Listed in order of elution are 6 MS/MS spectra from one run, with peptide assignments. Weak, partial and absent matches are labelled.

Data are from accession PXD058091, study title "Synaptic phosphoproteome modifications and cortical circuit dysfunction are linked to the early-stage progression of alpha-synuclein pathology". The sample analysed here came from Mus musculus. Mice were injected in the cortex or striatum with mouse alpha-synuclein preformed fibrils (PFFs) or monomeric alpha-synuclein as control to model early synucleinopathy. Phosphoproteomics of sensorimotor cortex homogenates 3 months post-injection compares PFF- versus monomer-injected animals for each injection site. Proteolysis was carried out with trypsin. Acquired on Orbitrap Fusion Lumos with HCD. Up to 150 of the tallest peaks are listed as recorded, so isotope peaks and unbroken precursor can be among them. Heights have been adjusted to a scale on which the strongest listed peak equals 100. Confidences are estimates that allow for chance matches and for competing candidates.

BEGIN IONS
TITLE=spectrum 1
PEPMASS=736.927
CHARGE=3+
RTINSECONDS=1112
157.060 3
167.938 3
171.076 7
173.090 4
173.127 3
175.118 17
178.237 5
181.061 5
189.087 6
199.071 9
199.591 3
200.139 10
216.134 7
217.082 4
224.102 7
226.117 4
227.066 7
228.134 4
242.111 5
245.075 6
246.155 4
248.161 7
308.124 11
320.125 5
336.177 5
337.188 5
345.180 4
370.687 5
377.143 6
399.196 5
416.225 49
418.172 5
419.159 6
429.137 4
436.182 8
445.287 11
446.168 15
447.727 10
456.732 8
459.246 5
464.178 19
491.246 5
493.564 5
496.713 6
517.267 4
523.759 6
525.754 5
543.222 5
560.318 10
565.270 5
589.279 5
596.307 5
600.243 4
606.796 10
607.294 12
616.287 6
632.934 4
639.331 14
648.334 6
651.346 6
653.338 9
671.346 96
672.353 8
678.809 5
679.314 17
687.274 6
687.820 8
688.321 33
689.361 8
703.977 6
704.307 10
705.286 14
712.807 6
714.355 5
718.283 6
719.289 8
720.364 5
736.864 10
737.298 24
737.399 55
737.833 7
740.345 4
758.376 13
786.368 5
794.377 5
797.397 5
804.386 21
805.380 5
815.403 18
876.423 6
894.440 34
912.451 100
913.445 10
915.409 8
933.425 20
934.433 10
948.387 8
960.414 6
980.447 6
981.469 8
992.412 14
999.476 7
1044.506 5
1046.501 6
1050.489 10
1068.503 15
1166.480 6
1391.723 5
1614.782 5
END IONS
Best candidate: ESSDS(ph)TNT(ph)T(ph)IEDEDAKAR
Conf.: outside chance
Close rivals: ESS(ph)DSTNT(ph)T(ph)IEDEDAKAR (outside chance); ESS(ph)DS(ph)T(ph)NTTIEDEDAKAR (outside chance); ESSDST(ph)NT(ph)T(ph)IEDEDAKAR (outside chance)
The peaks do not settle the modification site.
Interpreted peaks for the first candidate:
175.118 y1
246.155 y2
445.287 y4
560.318 y5
689.361 y6
345.180 y6++
804.386 y7
933.425 y8
1046.501 y9
523.759 y9++
217.082 b2
671.346 y6-H2O
336.177 y6-H2O++
786.368 y7-H2O
915.409 y8-H2O
565.270 y10-H3PO4++
712.807 y12-H3PO4++
199.071 b2-H2O
189.087 a2
672.353 y6-H2O 13C
934.433 y8 13C

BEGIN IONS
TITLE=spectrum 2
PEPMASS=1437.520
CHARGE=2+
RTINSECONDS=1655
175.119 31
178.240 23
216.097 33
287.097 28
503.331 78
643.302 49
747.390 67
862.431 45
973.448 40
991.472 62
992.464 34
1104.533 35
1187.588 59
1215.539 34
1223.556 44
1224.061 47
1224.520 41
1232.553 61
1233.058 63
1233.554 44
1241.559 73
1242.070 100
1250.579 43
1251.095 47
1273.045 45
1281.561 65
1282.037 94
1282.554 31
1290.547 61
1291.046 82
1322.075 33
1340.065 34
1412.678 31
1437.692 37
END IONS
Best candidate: NDGVKES(ph)S(ph)ES(ph)TNTT(ph)IEDEDTKVR
Conf.: outside chance
Close rivals: NDGVKES(ph)S(ph)EST(ph)NTT(ph)IEDEDTKVR (outside chance); NDGVKES(ph)SES(ph)T(ph)NTT(ph)IEDEDTKVR (outside chance); NDGVKES(ph)S(ph)ES(ph)T(ph)NTTIEDEDTKVR (outside chance)
The peaks do not settle the modification site.
Interpreted peaks for the first candidate:
175.119 y1
503.331 y4
747.390 y6
862.431 y7
991.472 y8
1104.533 y9
287.097 b3
643.302 b6
973.448 y8-H2O
1187.588 y10-H3PO4
216.097 internal TN

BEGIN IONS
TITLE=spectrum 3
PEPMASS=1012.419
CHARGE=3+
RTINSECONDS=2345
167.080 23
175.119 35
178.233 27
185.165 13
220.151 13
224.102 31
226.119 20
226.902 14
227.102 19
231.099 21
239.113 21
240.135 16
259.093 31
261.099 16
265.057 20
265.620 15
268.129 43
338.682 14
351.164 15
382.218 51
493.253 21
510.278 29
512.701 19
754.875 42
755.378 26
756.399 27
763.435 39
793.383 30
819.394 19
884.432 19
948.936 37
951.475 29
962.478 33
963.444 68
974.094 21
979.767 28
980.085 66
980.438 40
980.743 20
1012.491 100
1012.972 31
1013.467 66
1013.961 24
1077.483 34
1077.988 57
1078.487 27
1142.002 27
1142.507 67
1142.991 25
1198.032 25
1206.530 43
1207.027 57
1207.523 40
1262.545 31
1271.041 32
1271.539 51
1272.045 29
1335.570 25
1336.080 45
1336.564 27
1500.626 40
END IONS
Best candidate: S(ph)PTEEEEEEEEEGEETISEPRPHTR
Conf.: probable
PTMs: phosphorylation on S1
Theoretical neutral mass: 3034.2201 Da
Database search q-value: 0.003
Species: Mus musculus
Interpreted peaks:
175.119 y1
510.278 y4
763.435 y6
382.218 y6++
754.875 y13++
819.394 y14++
1077.483 y18++
1142.002 y19++
1206.530 y20++
1271.041 y21++
1335.570 y22++
265.057 b2
493.253 y4-NH3
962.478 y8-NH3
1262.545 y21-NH3++
167.080 b2-H3PO4
268.129 b3-H3PO4
979.767 precursor-H3PO4+++
755.378 y13++ 13C
1077.988 y18++ 13C
1078.487 y18++ 13C2
1142.507 y19++ 13C
1207.027 y20++ 13C
1207.523 y20++ 13C2
1271.539 y21++ 13C
1272.045 y21++ 13C2
1336.080 y22++ 13C

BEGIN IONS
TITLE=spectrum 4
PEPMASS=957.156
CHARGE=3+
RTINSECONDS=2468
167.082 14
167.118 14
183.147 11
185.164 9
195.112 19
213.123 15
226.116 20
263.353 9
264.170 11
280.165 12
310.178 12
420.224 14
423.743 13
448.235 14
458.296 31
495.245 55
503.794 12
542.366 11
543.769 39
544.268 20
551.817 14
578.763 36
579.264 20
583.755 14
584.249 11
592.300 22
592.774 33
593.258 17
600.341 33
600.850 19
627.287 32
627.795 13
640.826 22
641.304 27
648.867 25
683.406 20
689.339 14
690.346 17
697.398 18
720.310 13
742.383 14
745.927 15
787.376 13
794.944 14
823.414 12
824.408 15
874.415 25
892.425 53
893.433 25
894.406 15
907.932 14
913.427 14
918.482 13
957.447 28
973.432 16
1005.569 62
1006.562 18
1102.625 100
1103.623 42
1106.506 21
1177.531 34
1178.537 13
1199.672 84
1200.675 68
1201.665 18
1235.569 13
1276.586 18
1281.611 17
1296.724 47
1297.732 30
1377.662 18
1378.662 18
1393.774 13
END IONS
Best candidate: VISHDRDS(ph)PPPPPPPPPPPQPQPTLK as its M+1 isotope
Conf.: probable
PTMs: phosphorylation on S8
Theoretical neutral mass: 2867.4371 Da
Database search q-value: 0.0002
Species: Mus musculus
Interpreted peaks:
458.296 y4
683.406 y6
1005.569 y9
1102.625 y10
551.817 y10++
1199.672 y11
600.341 y11++
1296.724 y12
648.867 y12++
1393.774 y13
697.398 y13++
745.927 y14++
823.414 b7
892.425 b8-H3PO4
495.245 b9-H3PO4++
543.769 b10-H3PO4++
583.755 b10-H2O++
584.249 b10-NH3++
592.300 b11-H3PO4++
640.826 b12-H3PO4++
689.339 b13-H3PO4++
185.164 a2
167.118 internal PP-CO
195.112 internal PP
226.116 internal PQ
420.224 internal PPPQ
544.268 b10-H3PO4++ 13C
893.433 b8-H3PO4 13C
1103.623 y10 13C
1200.675 y11 13C
1297.732 y12 13C

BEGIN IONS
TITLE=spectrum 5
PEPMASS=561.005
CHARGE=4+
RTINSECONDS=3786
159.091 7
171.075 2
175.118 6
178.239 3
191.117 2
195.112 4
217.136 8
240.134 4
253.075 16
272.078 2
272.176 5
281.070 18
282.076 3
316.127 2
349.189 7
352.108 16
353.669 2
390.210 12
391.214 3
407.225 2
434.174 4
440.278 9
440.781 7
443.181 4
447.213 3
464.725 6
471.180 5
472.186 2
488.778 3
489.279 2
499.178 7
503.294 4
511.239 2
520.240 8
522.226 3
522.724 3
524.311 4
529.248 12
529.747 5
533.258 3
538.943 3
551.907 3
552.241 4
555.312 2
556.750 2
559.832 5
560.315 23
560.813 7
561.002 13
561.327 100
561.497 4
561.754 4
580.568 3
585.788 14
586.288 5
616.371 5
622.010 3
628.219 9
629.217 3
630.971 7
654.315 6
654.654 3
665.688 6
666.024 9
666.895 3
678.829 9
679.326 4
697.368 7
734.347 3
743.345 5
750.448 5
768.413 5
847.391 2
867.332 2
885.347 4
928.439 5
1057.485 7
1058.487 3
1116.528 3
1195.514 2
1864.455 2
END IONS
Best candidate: C(pyrocam)HAFEKEWIEC(cam)AHGIGGTR
Conf.: favoured
Interpreted peaks:
175.118 y1
390.210 y4
503.294 y5
697.368 y7
349.189 y7++
768.413 y8
928.439 y9
464.725 y9++
1057.485 y10
529.248 y10++
585.788 y11++
678.829 y12++
743.345 y13++
654.315 y17+++
281.070 b2
352.108 b3
499.178 b4
628.219 b5
885.347 b7
443.181 b7++
520.240 y10-H2O++
734.347 y13-H2O++
867.332 b7-H2O
434.174 b7-H2O++
253.075 a2
471.180 a4
556.750 precursor-NH3++++
561.002 precursor++++
316.127 internal EW
159.091 imm W
282.076 b2 13C
391.214 y4 13C
472.186 a4 13C
529.747 y10++ 13C
586.288 y11++ 13C
629.217 b5 13C
654.654 y17+++ 13C
679.326 y12++ 13C
1058.487 y10 13C

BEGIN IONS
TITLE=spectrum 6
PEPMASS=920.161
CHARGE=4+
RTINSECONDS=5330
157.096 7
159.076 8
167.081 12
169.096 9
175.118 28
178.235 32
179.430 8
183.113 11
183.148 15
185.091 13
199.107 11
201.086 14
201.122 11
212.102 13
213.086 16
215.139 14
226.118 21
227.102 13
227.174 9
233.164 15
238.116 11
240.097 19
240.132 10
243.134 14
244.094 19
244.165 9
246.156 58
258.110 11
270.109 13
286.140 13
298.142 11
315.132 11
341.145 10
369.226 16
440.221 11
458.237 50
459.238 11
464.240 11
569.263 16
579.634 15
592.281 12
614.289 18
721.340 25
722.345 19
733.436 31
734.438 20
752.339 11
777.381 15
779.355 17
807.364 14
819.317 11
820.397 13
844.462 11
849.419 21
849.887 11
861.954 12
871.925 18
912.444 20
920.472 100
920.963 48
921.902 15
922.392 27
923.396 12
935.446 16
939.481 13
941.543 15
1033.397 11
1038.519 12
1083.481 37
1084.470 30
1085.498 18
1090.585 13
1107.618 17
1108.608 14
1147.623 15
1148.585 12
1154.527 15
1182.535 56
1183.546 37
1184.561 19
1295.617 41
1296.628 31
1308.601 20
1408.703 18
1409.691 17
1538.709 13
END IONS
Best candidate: FLSEHPGGEEVLLEQAGADATESFEDVGHS(ph)PDAR as its M+1 isotope
Conf.: probable
PTMs: phosphorylation on S30
Theoretical neutral mass: 3675.6002 Da
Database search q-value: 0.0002
Species: Mus musculus
Interpreted peaks:
175.118 y1
246.156 y2
458.237 y4
819.317 y7
1033.397 y9
614.289 b5
1083.481 b10
1182.535 b11
1295.617 b12
1408.703 b13
440.221 y4-H2O
721.340 y7-H3PO4
820.397 y8-H3PO4
935.446 y9-H3PO4
921.902 y18-H3PO4++
807.364 b8-H2O
233.164 a2
212.102 internal PGG
244.094 internal GGE
341.145 internal PGGE
459.238 y4 13C
722.345 y7-H3PO4 13C
1183.546 b11 13C
1296.628 b12 13C